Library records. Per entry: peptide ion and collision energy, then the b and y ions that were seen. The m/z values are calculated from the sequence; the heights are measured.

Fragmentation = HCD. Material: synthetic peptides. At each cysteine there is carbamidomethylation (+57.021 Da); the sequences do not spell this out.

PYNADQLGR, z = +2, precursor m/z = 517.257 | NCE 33
1) 175.119 <20> (y1)
2) 232.140 <7> (y2)
3) 261.123 <21> (b2)
4) 345.224 <4> (y3)
5) 375.166 <11> (b3)
6) 446.203 <3> (b4)
7) 473.283 <27> (y4)
8) 561.230 <2> (b5)
9) 588.310 <17> (y5)
10) 659.347 <24> (y6)
11) 773.390 <100> (y7)
12) 936.453 <65> (y8)

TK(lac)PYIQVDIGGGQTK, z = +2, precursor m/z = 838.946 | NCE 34
1) 147.113 <21> (y1)
2) 248.160 <6> (y2)
3) 302.171 <60> (b2)
4) 399.224 <6> (b3)
5) 433.241 <7> (y4)
6) 490.262 <11> (y5)
7) 547.283 <55> (y6)
8) 660.367 <39> (y7)
9) 688.364 <16> (y13^2)
10) 775.394 <54> (y8)
11) 874.463 <41> (y9)
12) 1002.521 <43> (y10)
13) 1115.605 <35> (y11)
14) 1278.669 <13> (y12)
15) 1375.722 <100> (y13)

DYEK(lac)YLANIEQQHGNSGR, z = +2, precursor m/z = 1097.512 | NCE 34
1) 175.119 <33> (y1)
2) 279.098 <36> (b2)
3) 319.172 <15> (y3)
4) 408.140 <40> (b3)
5) 490.237 <63> (y5)
6) 608.256 <58> (b4)
7) 627.296 <64> (y6)
8) 755.354 <28> (y7)
9) 771.320 <25> (b5)
10) 883.413 <37> (y8)
11) 884.404 <29> (b6)
12) 1012.456 <75> (y9)
13) 1125.540 <19> (y10)
14) 1239.583 <89> (y11)
15) 1310.620 <100> (y12)
16) 1311.610 <84> (b10)
17) 1423.704 <77> (y13)
18) 1586.767 <29> (y14)

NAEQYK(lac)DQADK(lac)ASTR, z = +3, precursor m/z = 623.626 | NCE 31
1) 175.119 <51> (y1)
2) 186.087 <60> (b2)
3) 276.167 <25> (y2)
4) 315.130 <39> (b3)
5) 363.199 <60> (y3)
6) 403.688 <5> (b6^2)
7) 410.712 <2> (y7^2)
8) 434.236 <79> (y4)
9) 443.188 <18> (b4)
10) 461.201 <3> (b7^2)
11) 525.230 <1> (b8^2)
12) 632.312 <15> (y10^2)
13) 634.352 <46> (y5)
14) 718.320 <13> (b11^2)
15) 749.379 <100> (y6)
16) 797.355 <3> (b13^2)
17) 806.368 <12> (b6)
18) 820.416 <39> (y7)
19) 921.395 <4> (b7)
20) 948.474 <8> (y8)
21) 1049.453 <4> (b8)
22) 1063.501 <31> (y9)
23) 1235.517 <3> (b10)
24) 1263.618 <4> (y10)

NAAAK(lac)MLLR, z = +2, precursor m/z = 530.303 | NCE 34
1) 175.119 <100> (y1)
2) 186.087 <15> (b2)
3) 257.124 <6> (b3)
4) 288.203 <15> (y2)
5) 330.163 <4> (b6^2)
6) 401.287 <3> (y3)
7) 443.247 <16> (b8^2)
8) 532.328 <11> (y4)
9) 732.444 <11> (y5)
10) 803.481 <25> (y6)
11) 874.518 <26> (y7)
12) 885.486 <6> (b8)

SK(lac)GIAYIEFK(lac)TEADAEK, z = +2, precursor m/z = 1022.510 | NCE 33
1) 147.113 <15> (y1)
2) 276.155 <5> (y2)
3) 288.155 <50> (b2)
4) 345.177 <100> (b3)
5) 347.193 <6> (y3)
6) 458.261 <9> (b4)
7) 462.219 <9> (y4)
8) 529.298 <10> (b5)
9) 533.257 <18> (y5)
10) 662.299 <14> (y6)
11) 692.361 <7> (b6)
12) 763.347 <29> (y7)
13) 963.463 <14> (y8)
14) 1110.531 <23> (y9)
15) 1239.574 <30> (y10)
16) 1352.658 <18> (y11)
17) 1515.721 <18> (y12)
18) 1586.758 <16> (y13)
19) 1756.864 <10> (y15)

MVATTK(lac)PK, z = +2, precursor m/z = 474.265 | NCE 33
1) 147.113 <4> (y1)
2) 231.116 <29> (b2)
3) 244.166 <44> (y2)
4) 302.153 <3> (b3)
5) 444.282 <12> (y3)
6) 545.329 <12> (y4)
7) 646.377 <23> (y5)
8) 717.414 <100> (y6)
9) 816.483 <17> (y7)

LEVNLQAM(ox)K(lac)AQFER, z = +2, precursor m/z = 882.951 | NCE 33
1) 175.119 <40> (y1)
2) 243.134 <100> (b2)
3) 304.162 <14> (y2)
4) 342.202 <13> (b3)
5) 451.230 <35> (y3)
6) 456.245 <24> (b4)
7) 569.329 <13> (b5)
8) 579.289 <34> (y4)
9) 650.326 <40> (y5)
10) 850.442 <33> (y6)
11) 997.477 <19> (y7)
12) 1068.514 <66> (y8)
13) 1196.573 <48> (y9)
14) 1309.657 <19> (y10)
15) 1423.700 <10> (y11)

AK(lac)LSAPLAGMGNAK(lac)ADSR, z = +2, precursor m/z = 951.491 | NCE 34
1) 175.119 <19> (y1)
2) 262.151 <39> (y2)
3) 272.160 <55> (b2)
4) 377.178 <5> (y3)
5) 385.245 <15> (b3)
6) 448.215 <5> (y4)
7) 472.277 <4> (b4)
8) 648.331 <5> (y5)
9) 833.411 <4> (y7)
10) 890.433 <14> (y8)
11) 1021.473 <8> (y9)
12) 1078.495 <35> (y10)
13) 1149.532 <20> (y11)
14) 1262.616 <9> (y12)
15) 1359.669 <100> (y13)
16) 1430.706 <13> (y14)
17) 1517.738 <24> (y15)
18) 1630.822 <7> (y16)